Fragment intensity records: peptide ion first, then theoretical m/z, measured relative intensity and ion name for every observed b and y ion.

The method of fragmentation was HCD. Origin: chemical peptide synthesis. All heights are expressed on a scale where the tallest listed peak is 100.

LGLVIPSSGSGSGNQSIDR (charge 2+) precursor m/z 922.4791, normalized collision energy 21
171.113	1	b2
175.119	2	y1
284.197	8	b3
290.146	2	y2
383.265	48	b4
403.230	1	y3
490.262	1	y4
496.349	55	b5
593.402	2	b6
618.321	1	y5
674.808	34	y14++
680.434	1	b7
731.350	17	y15++
732.363	1	y6
767.466	3	b8
780.884	3	y16++
789.385	1	y7
824.488	1	b9
837.426	2	y17++
865.937	1	y18++
876.417	1	y8
911.520	1	b10
933.438	2	y9
968.541	1	b11
1020.470	1	y10
1055.573	1	b12
1077.492	4	y11
1112.595	1	b13
1164.524	2	y12
1251.556	2	y13
1348.609	100	y14
1354.696	1	b15
1441.728	1	b16
1461.693	9	y15
1554.812	1	b17
1560.761	1	y16
1669.839	1	b18

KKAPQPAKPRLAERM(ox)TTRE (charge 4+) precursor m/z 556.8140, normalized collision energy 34
129.102	40	b2++
148.060	1	y1
257.197	9	b2
328.234	11	b3
405.200	5	y6++
405.209	5	y3
459.242	1	y11+++
506.257	1	y4
524.655	1	b14+++
557.970	11	y14+++
600.656	4	y15+++
633.007	85	y16+++
656.686	100	y17+++
688.359	1	y11++
699.385	35	y18+++
708.428	1	b13++
787.925	1	y13++
836.452	10	y14++
949.007	2	y16++
984.526	1	y17++

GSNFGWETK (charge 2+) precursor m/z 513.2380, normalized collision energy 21
145.061	17	b2
147.113	28	y1
248.160	21	y2
259.104	21	b3
377.203	18	y3
406.172	27	b4
441.211	41	y7++
484.727	23	y8++
563.282	16	y4
620.304	100	y5
767.372	46	y6
881.415	29	y7

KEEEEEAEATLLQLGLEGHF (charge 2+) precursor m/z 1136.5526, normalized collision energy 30
258.145	10	b2
303.145	52	y2
360.167	61	y3
387.187	17	b3
489.209	46	y4
516.230	16	b4
602.293	19	y5
645.273	23	b5
659.315	100	y6
686.828	2	b12++
750.857	3	b13++
772.399	69	y7
774.315	37	b6
835.910	3	b15++
845.352	39	b7
900.457	43	y8
974.395	48	b8
985.484	2	b18++
1013.541	57	y9
1045.432	38	b9
1054.013	34	b19++
1126.625	35	y10
1146.480	23	b10
1227.673	37	y11
1259.564	22	b11
1298.710	32	y12
1372.648	14	b12
1427.753	13	y13
1498.790	6	y14
1500.706	3	b13

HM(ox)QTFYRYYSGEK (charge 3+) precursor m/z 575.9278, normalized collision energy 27
147.113	54	y1
276.155	4	y2
285.102	22	b2
333.177	4	y3
420.209	5	y4
514.208	4	b4
572.256	4	b8++
606.788	4	y9++
653.787	5	b9++
657.312	10	y10++
661.276	5	b5
697.303	3	b10++
721.341	68	y11++
725.814	21	b11++
746.336	5	y6
790.335	98	b12++
794.859	100	y12++

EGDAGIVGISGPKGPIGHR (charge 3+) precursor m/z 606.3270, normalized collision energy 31
175.119	8	y1
187.071	4	b2
302.098	8	b3
312.178	1	y2
369.199	2	y3
373.135	2	b4
430.157	2	b5
431.256	2	y8++
459.767	6	y9++
503.283	14	y10++
543.241	2	b6
559.825	6	y11++
579.336	4	y5
588.336	64	y12++
636.358	7	y6
637.870	100	y13++
694.412	19	y14++
722.923	51	y15++
758.441	11	y16++
815.955	7	y17++
844.466	5	y18++
861.505	4	y8
918.527	4	y9
1005.559	6	y10
1118.643	1	y11
1175.664	2	y12
1274.733	1	y13